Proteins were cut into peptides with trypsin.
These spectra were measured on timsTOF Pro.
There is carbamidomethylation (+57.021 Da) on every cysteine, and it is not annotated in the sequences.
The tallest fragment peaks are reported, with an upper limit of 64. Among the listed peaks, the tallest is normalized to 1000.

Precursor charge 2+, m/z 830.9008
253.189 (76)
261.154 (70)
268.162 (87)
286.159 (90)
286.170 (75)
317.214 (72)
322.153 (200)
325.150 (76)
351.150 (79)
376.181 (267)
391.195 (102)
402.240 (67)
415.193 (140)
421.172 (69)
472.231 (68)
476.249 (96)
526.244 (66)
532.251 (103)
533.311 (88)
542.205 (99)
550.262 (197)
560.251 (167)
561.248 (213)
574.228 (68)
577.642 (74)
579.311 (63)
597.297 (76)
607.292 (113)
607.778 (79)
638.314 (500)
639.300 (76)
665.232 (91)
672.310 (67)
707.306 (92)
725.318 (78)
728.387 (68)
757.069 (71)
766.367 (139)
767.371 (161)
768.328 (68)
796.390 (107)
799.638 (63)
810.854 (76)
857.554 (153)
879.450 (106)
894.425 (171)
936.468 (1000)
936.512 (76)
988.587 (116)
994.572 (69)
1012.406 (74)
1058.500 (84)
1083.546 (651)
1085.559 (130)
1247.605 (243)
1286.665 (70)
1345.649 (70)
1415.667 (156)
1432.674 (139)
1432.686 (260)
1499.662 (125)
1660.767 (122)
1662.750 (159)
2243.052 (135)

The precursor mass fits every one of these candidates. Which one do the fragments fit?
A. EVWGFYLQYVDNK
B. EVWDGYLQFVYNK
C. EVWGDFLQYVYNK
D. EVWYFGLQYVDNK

Answer: D

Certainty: 99%
Peak assignments:
* 261.154 = y2
* 376.181 = y3
* 638.314 = y5
* 766.367 = y6
* 879.450 = y7
* 936.468 = y8
* 1083.546 = y9
* 1432.686 = y11
* 415.193 = b3
* 725.318 = b5
* 1415.667 = y11-NH3
* 560.251 = b4-H2O
* 707.306 = b5-H2O
* 391.195 = int(QYV)